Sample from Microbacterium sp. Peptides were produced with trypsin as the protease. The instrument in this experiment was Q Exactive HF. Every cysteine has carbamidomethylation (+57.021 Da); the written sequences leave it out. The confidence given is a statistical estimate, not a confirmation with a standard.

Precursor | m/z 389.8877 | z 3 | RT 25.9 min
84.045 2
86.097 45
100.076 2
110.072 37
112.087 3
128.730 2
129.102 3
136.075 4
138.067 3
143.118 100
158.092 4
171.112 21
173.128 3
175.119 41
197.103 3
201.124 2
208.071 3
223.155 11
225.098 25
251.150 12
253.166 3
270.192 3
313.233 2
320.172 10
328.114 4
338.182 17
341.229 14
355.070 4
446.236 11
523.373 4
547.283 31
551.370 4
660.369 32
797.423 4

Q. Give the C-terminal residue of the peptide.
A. R = arginine.

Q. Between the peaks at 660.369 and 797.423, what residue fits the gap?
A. They sit 137.054 apart, and that matches histidine (H) (residue mass 137.059).

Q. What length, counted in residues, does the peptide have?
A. A total of 11 residues.

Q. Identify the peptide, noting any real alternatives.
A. AVISHLTGVDR (very high)

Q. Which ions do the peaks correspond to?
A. 175.12: y1 +R | 446.24: y4 +GVD | 547.28: y5 +T | 660.37: y6 +L | 797.42: y7 +H | 171.11: b2 +AV | 158.09: y1-NH3 | 143.12: a2 | 173.13: IS-CO internal | 197.10: SH-CO internal | 201.12: IS internal | 223.16: HL-CO internal | 225.10: SH internal | 251.15: HL internal | 320.17: ISH-H2O internal | 338.18: ISH internal | 86.10: imm. L/I | 110.07: imm. H | 112.09: imm. R-NH3

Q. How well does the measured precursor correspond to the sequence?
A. Calc. m/z 389.8875, error +0.4 ppm.

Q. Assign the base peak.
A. The peak at m/z 143.118 is the ion a2, which here means the first 2 residues (AV), charge 1+, minus CO.